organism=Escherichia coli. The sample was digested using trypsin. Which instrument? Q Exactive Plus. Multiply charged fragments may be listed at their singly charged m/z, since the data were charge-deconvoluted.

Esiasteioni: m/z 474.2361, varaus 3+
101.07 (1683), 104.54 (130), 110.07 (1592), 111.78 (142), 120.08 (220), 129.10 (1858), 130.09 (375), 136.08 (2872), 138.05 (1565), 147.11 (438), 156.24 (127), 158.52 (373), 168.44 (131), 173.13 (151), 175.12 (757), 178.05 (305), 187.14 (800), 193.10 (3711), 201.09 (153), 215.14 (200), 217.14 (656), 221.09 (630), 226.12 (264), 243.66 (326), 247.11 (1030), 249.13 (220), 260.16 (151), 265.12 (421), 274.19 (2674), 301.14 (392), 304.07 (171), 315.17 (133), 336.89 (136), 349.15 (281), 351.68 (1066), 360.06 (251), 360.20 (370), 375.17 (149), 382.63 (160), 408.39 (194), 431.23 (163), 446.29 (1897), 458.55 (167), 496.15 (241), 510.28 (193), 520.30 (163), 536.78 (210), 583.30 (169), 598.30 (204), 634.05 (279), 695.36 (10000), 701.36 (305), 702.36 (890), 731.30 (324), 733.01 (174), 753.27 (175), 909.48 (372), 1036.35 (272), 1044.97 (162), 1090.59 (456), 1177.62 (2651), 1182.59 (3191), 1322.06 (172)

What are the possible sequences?
GYQYTIPTHQGR
Probability: 99%

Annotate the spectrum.
695.36 y(6), 193.10 a(2), 1182.59 y(10)-H2O, 136.08 imm Y, 101.07 imm Q, 110.07 imm H, 247.11 int. YT-H2O, 187.14 int. TI-CO, 175.12 y(1), 221.09 b(2), 265.12 int. YT, 909.48 y(8), 360.20 y(3), 349.15 b(3), 249.13 y(4)(2+), 536.78 y(9)(2+), 598.30 y(5), 215.14 int. TI

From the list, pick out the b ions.
b2 and b3.